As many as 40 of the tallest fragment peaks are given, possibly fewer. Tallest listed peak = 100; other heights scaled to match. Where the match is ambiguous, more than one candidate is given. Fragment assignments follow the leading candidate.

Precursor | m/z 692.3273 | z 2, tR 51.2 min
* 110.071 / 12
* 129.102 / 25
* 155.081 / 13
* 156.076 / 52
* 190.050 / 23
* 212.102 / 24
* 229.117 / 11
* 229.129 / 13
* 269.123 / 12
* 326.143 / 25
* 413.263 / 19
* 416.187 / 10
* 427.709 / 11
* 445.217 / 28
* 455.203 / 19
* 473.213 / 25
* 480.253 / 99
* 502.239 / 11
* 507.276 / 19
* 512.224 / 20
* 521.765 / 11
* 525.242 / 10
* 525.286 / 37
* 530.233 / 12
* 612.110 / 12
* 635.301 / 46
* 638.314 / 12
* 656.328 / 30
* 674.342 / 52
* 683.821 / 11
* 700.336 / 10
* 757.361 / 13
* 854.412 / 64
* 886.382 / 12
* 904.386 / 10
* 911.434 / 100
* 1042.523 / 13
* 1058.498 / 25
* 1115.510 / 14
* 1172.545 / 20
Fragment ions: 156.08 = y1, 480.25 = y5, 700.34 = y7, 757.36 = y8, 854.41 = y9, 427.71 = y9^2+, 911.43 = y10, 1172.55 = y13, 635.30 = y14^2+, 212.10 = b3, 269.12 = b4, 326.14 = b5, 473.21 = b6, 530.23 = b7, 904.39 = b11, 455.20 = b6-18, 512.22 = b7-18, 886.38 = b11-18, 445.22 = a6, 502.24 = a7, 155.08 = internal GP, 416.19 = internal PGGFG, 110.07 = imm(H)
Putative peptide: GGPGGFGPGGYPGGIH
Probability correct: 99%
Runners-up: none in contention
Modifications: none
Molecular formula: C63H86N18O18
Monoisotopic mass: 1382.6367 Da
Error: +2.4 ppm
Backbone bonds with an ion: 10 of 15
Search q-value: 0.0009
From protein: Keratin, type II cytoskeletal 2 epidermal (KRT2, P35908)
Protein's organism: Homo sapiens
Order not shown by the fragments: G10-Y11, P12-I15

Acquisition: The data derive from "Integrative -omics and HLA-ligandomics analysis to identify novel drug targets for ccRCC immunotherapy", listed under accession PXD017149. The analysed material came from Homo sapiens. Sample details: material: tumor tissue; clinical group: clear cell renal cell carcinoma; extract: HLA class II peptides (Tü39 and L243 immunoprecipitation). A protease was not used on the sample before the peptides were measured. Measured on LTQ Orbitrap (HCD).